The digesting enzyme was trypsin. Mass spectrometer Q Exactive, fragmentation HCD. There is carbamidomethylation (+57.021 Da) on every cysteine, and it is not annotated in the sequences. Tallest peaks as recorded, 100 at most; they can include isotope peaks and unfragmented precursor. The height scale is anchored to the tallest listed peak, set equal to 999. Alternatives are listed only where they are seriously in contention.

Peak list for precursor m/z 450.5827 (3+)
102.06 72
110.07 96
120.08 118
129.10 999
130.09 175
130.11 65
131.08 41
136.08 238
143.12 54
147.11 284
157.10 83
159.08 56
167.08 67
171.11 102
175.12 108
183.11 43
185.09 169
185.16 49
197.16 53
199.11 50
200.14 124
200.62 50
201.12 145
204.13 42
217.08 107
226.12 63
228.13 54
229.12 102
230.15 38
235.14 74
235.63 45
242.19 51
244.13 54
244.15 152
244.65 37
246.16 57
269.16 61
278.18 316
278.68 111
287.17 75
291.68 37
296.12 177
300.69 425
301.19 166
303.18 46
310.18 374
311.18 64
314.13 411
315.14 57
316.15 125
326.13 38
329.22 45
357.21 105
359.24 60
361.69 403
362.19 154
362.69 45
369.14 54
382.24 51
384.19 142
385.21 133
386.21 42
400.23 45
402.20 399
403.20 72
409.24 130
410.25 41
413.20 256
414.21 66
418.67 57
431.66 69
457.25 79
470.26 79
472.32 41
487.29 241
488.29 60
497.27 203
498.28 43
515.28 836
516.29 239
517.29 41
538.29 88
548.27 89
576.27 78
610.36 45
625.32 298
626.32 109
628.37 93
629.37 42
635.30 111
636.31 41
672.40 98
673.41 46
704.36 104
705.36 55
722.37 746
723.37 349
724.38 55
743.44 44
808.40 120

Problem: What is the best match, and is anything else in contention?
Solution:
1. GTKDILPSEVYK: 99%

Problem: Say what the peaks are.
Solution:
y1-H2O+: 129.10
b5+: 515.28
y6+: 722.37
PSE internal: 314.13
y6++: 361.69
b4+: 402.20
y2+: 310.18
y6+ isotope: 723.37
y5+: 625.32
y1+: 147.11
PSEV internal: 413.20
a5+: 487.29
b5+ isotope: 516.29
immonium Y: 136.08
b5-H2O+: 497.27
PSE-H2O internal: 296.12
y1-NH3+: 130.09
y6++ isotope: 362.19
b4-H2O+: 384.19
y3+: 409.24
SEV internal: 316.15
y5+ isotope: 626.32
KDI internal: 357.21
y6-H2O+: 704.36
b6+: 628.37
y4+: 538.29
PSEVY internal: 576.27
b3+: 287.17
immonium E: 102.06
b4+ isotope: 403.20
PSEV internal isotope: 414.21
y1-H2O+ isotope: 130.11
y2+ isotope: 311.18
b3-H2O+: 269.16
a5+ isotope: 488.29
PSE internal isotope: 315.14
b2+: 159.08
y6-H2O+ isotope: 705.36
y6+ 2nd isotope: 724.38
b6-H2O+: 610.36
y6++ 2nd isotope: 362.69
b5-H2O+ isotope: 498.28
b6+ isotope: 629.37
b5+ 2nd isotope: 517.29
a2+: 131.08
y3+ isotope: 410.25

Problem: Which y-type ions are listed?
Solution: y1, y2, y3, y4, y5 and y6.

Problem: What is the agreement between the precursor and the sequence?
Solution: Calculation gives m/z 450.5819, hence an error of +1.8 ppm.

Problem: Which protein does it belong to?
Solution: Histidine--tRNA ligase (hisS, A3DF35, Acetivibrio thermocellus), residues 8 to 19.

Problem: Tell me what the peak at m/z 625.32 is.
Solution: The m/z 625.32 peak is y5+, meaning the last 5 residues (SEVYK), charge 1+.